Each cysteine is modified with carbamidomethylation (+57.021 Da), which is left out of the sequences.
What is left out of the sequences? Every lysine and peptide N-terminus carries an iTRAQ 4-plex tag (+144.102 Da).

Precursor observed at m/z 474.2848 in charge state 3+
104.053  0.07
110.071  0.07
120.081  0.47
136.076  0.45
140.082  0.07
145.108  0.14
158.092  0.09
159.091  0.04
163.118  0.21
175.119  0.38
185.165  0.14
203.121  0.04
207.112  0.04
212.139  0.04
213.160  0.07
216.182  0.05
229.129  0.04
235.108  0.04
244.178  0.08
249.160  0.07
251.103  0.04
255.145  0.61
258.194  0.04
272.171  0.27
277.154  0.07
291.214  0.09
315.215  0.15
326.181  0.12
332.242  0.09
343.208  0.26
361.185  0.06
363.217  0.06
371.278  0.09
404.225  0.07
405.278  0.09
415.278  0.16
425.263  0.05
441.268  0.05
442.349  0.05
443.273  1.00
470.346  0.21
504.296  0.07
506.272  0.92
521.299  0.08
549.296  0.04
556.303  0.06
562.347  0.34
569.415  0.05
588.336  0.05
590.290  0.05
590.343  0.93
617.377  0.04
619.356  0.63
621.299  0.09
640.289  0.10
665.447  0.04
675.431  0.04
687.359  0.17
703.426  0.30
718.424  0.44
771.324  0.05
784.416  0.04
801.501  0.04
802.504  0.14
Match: VAQFLVIYAPR
Chance of being right: 99%
Could also be: -
PTMs: only the fixed ones | Molecular formula: C66[13C]3H109N16[15N]O15 | Precursor error: -2.4 ppm | Matched intensity: 76% | Cleavages seen: 10 of 10 | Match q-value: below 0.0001 | Protein: Rab3 GTPase-activating protein non-catalytic subunit (Rab3gap2, Q8BMG7) | Protein positions: 459-469 | Precursor neutral mass: 1419.833 Da
Peak assignments:
104.053  0.07 = unassigned
110.071  0.07 = unassigned
120.081  0.47 = imm F
136.076  0.45 = imm Y
140.082  0.07 = unassigned
145.108  0.14 = intact tag
158.092  0.09 = y1-NH3
159.091  0.04 = unassigned
163.118  0.21 = unassigned
175.119  0.38 = y1
185.165  0.14 = int(LV-CO)
203.121  0.04 = unassigned
207.112  0.04 = int(YA-CO)
212.139  0.04 = unassigned
213.160  0.07 = int(LV)
216.182  0.05 = a1
229.129  0.04 = unassigned
235.108  0.04 = int(YA)
244.178  0.08 = b1
249.160  0.07 = int(IY-CO)
251.103  0.04 = unassigned
255.145  0.61 = y2-NH3
258.194  0.04 = unassigned
272.171  0.27 = y2
277.154  0.07 = int(IY)
291.214  0.09 = unassigned
315.215  0.15 = b2
326.181  0.12 = y3-NH3
332.242  0.09 = unassigned
343.208  0.26 = y3
361.185  0.06 = unassigned
363.217  0.06 = unassigned
371.278  0.09 = unassigned
404.225  0.07 = unassigned
405.278  0.09 = unassigned
415.278  0.16 = a3
425.263  0.05 = b3-H2O
441.268  0.05 = unassigned
442.349  0.05 = unassigned
443.273  1.00 = b3
470.346  0.21 = unassigned
504.296  0.07 = unassigned
506.272  0.92 = y4
521.299  0.08 = unassigned
549.296  0.04 = unassigned
556.303  0.06 = unassigned
562.347  0.34 = a4
569.415  0.05 = unassigned
588.336  0.05 = unassigned
590.290  0.05 = unassigned
590.343  0.93 = b4
617.377  0.04 = unassigned
619.356  0.63 = y5
621.299  0.09 = unassigned
640.289  0.10 = unassigned
665.447  0.04 = unassigned
675.431  0.04 = a5
687.359  0.17 = unassigned
703.426  0.30 = b5
718.424  0.44 = y6
771.324  0.05 = unassigned
784.416  0.04 = unassigned
801.501  0.04 = unassigned
802.504  0.14 = unassigned

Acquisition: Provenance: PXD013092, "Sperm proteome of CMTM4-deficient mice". The sample was prepared from Mus musculus. The sample: material: sperm; itraq mix: Cmtm4 knockout and wild type. Protease: trypsin. Instrument: Q Exactive.